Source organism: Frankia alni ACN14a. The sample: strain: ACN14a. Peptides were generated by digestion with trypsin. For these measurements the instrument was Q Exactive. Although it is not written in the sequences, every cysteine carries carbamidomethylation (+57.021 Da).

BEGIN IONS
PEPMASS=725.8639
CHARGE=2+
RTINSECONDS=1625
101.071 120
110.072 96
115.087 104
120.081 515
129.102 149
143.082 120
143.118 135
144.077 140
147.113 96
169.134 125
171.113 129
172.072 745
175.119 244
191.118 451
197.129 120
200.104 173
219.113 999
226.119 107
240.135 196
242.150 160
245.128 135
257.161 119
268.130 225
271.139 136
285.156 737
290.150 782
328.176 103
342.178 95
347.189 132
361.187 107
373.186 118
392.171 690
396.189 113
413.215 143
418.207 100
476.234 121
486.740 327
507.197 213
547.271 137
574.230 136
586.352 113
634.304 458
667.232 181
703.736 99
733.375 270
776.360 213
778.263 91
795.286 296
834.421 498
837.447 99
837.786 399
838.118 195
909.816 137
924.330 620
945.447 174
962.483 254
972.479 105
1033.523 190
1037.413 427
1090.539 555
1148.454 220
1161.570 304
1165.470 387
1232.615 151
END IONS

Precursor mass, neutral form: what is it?
The neutral mass is 1449.713 Da, from (m/z − 1.00728) × 2.

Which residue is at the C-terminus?
It is lysine (K).

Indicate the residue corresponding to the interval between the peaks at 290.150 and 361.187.
For a gap of 71.037, the match is alanine (A), with residue mass 71.037.

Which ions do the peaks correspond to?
[(147.113, "y1"), (347.189, "y3"), (476.234, "y4"), (547.271, "y5"), (634.304, "y6"), (733.375, "y7"), (834.421, "y8"), (962.483, "y9"), (1033.523, "y10"), (1090.539, "y11"), (1161.570, "y12"), (1232.615, "y13"), (219.113, "b2"), (290.150, "b3"), (361.187, "b4"), (418.207, "b5"), (129.102, "y1-H2O"), (945.447, "y9-NH3"), (191.118, "a2"), (200.104, "internal AAG"), (271.139, "internal AAAG"), (101.071, "immonium Q"), (120.081, "immonium F")]

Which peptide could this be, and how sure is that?
FAAAGAQTVSAEAEK - 0.99
Probably mixed in: NGIQIEQCDGCR, 2+, precursor 725.31. Ions: b2 172.072, y1 175.119, b3 285.156, y3 392.171, b4 413.215, y4 507.197, y5 667.232, y6 795.286, y7 924.330, y8 1037.413, y9 1165.470